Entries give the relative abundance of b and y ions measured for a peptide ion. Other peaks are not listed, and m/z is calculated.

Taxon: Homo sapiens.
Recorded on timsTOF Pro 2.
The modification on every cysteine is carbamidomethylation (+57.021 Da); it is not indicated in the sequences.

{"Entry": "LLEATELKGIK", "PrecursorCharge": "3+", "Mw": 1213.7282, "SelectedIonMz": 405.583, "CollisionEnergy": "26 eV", "ms2": [[317.218,43,"y3"],[394.747,52,"y7 2+"],[445.313,100,"y4"],[494.787,41,"y9 2+"],[558.397,16,"y5"],[687.440,67,"y6"],[788.488,34,"y7"],[859.525,21,"y8"],[988.567,37,"y9"]]}

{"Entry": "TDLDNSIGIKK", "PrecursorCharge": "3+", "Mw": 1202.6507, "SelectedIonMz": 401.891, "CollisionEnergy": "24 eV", "ms2": [[217.082,42,"b2"],[437.753,60,"y8 2+"],[445.313,38,"y4"],[551.809,100,"y10 2+"],[558.397,50,"y5"],[645.429,39,"y6"],[646.268,31,"b6"],[759.472,48,"y7"],[874.499,54,"y8"]]}

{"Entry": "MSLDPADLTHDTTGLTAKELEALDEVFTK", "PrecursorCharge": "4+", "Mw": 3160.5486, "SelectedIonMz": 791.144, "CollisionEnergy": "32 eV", "ms2": [[219.080,12,"b2"],[447.191,89,"b4"],[494.297,55,"y4"],[615.281,52,"b6"],[730.308,60,"b7"],[738.367,31,"y6"],[835.391,44,"b16 2+"],[843.392,94,"b8"],[851.451,27,"y7"],[922.488,34,"y8"],[983.523,33,"y18 2+"],[1041.036,48,"y19 2+"],[1160.089,100,"y21 2+"],[1293.657,38,"y11"]]}

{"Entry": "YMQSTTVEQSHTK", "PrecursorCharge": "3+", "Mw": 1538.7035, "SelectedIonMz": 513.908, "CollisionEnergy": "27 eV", "ms2": [[472.251,75,"y4"],[559.278,57,"y10 2+"],[623.307,100,"y11 2+"],[688.827,7,"y12 2+"],[729.353,21,"y6"],[828.421,66,"y7"],[929.469,38,"y8"],[1030.516,40,"y9"],[1117.548,78,"y10"]]}

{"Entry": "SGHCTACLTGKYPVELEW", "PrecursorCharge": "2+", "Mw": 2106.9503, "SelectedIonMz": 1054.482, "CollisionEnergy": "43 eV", "ms2": [[282.120,77,"b3"],[447.224,73,"y3"],[543.198,67,"b5"],[576.266,100,"y4"],[614.235,74,"b6"],[772.388,64,"y6"],[887.350,30,"b8"],[935.451,55,"y7"],[988.398,11,"b9"],[1120.567,95,"y9"],[1173.514,52,"b11"],[1221.615,43,"y10"],[1336.577,65,"b12"]]}

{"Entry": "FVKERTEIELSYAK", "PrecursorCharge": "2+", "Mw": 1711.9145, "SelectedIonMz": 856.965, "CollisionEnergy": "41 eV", "ms2": [[381.213,100,"y3"],[581.329,71,"y5"],[823.456,8,"y7"],[890.473,77,"b7"],[1053.546,45,"y9"],[1132.600,28,"b9"],[1332.716,64,"b11"],[1495.779,48,"b12"],[1566.816,25,"b13"]]}

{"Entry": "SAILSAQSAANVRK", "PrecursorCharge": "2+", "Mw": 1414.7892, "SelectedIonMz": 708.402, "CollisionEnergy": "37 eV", "ms2": [[272.160,91,"b3"],[385.245,81,"b4"],[516.325,53,"y4"],[543.314,43,"b6"],[587.362,80,"y5"],[658.399,36,"y6"],[671.372,100,"b7"],[745.432,70,"y7"],[758.404,67,"b8"],[873.490,49,"y8"],[900.479,23,"b10"],[944.527,45,"y9"],[1031.559,81,"y10"],[1144.643,13,"y11"]]}

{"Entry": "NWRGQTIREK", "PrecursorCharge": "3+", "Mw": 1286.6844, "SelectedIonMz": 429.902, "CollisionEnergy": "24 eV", "ms2": [[276.155,10,"y2"],[321.659,34,"b5 2+"],[323.698,47,"y5 2+"],[432.257,27,"y3"],[494.288,47,"y8 2+"],[545.341,18,"y4"],[587.328,100,"y9 2+"],[646.388,34,"y5"]]}

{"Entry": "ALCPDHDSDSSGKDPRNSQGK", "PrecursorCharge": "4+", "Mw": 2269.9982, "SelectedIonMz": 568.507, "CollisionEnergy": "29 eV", "ms2": [[345.159,44,"b3"],[393.714,100,"y7 2+"],[448.682,46,"b8 2+"],[630.818,60,"y12 2+"],[688.332,43,"y13 2+"],[731.848,58,"y14 2+"],[743.299,61,"b14 2+"],[786.422,42,"y7"],[809.325,37,"b7"],[901.449,28,"y8"],[1011.384,22,"b9"]]}

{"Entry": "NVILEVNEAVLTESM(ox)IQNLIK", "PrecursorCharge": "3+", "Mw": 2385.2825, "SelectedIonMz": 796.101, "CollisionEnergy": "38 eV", "ms2": [[327.203,64,"b3"],[440.287,72,"b4"],[487.324,39,"y4"],[569.329,46,"b5"],[653.358,100,"y11 2+"],[668.398,58,"b6"],[728.466,49,"y6"],[875.502,68,"y7"],[911.483,35,"b8"],[962.534,50,"y8"],[982.520,46,"b9"],[1030.551,73,"y18 2+"],[1081.589,33,"b10"],[1091.577,39,"y9"],[1192.624,48,"y10"],[1194.673,48,"b11"],[1305.708,34,"y11"]]}

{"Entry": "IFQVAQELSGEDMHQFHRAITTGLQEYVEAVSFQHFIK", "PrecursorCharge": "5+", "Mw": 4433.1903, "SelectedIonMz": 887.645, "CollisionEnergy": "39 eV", "ms2": [[261.160,100,"b2"],[389.218,67,"b3"],[407.265,71,"y3"],[488.287,58,"b4"],[559.324,58,"b5"],[603.319,70,"y10 2+"],[687.382,42,"b6"],[819.451,62,"y6"],[906.483,49,"y7"],[929.509,40,"b8"],[1005.552,23,"y8"],[1049.036,60,"y18 2+"],[1076.589,35,"y9"],[1105.578,55,"y19 2+"],[1169.573,68,"b20 2+"],[1205.631,61,"y10"],[1270.621,58,"b22 2+"],[1317.632,52,"b12"],[1565.756,29,"b27 2+"]]}

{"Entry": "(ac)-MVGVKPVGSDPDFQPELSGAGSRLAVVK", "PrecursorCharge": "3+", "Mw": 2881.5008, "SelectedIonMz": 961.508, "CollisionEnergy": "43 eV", "ms2": [[330.148,54,"b3"],[429.217,28,"b4"],[479.296,83,"y10 2+"],[579.354,96,"y12 2+"],[686.334,91,"b13 2+"],[753.433,30,"b7"],[829.965,100,"y16 2+"],[863.411,64,"b16 2+"],[900.562,40,"y9"],[963.469,21,"b18 2+"],[993.518,77,"y19 2+"],[1012.513,31,"b10"],[1027.499,13,"b20 2+"],[1044.616,50,"y11"],[1065.545,49,"y21 2+"],[1157.700,32,"y12"],[1163.605,85,"y23 2+"],[1224.593,24,"b12"],[1355.232,51,"y27 2+"],[1371.661,12,"b13"],[1499.720,26,"b14"]]}

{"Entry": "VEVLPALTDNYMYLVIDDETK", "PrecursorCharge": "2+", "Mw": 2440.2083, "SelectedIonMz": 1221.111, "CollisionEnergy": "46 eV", "ms2": [[328.187,34,"b3"],[441.271,100,"b4"],[609.361,70,"b6"],[720.341,25,"y6"],[722.445,41,"b7"],[819.409,22,"y7"],[823.492,30,"b8"],[1215.626,19,"b11"],[1226.597,39,"y10"],[1389.661,5,"y11"]]}

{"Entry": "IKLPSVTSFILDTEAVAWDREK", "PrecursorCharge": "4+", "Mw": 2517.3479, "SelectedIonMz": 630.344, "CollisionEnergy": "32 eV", "ms2": [[242.186,21,"b2"],[355.270,31,"b3"],[370.239,26,"b7 2+"],[413.755,25,"b8 2+"],[432.257,20,"y3"],[452.323,19,"b4"],[487.289,10,"b9 2+"],[487.756,29,"y8 2+"],[539.355,17,"b5"],[547.283,43,"y4"],[552.278,24,"y9 2+"],[602.801,13,"y10 2+"],[638.424,34,"b6"],[660.315,8,"y11 2+"],[708.411,24,"b13 2+"],[716.857,100,"y12 2+"],[733.363,22,"y5"],[739.471,25,"b7"],[773.399,29,"y13 2+"],[804.400,25,"y6"],[826.503,47,"b8"],[846.933,73,"y14 2+"],[890.449,47,"y15 2+"],[903.468,15,"y7"],[940.973,30,"y16 2+"],[973.572,55,"b9"],[974.505,11,"y8"],[1086.656,32,"b10"],[1103.548,14,"y9"],[1204.596,29,"y10"],[1319.623,8,"y11"],[1432.707,12,"y12"],[1692.859,14,"y14"]]}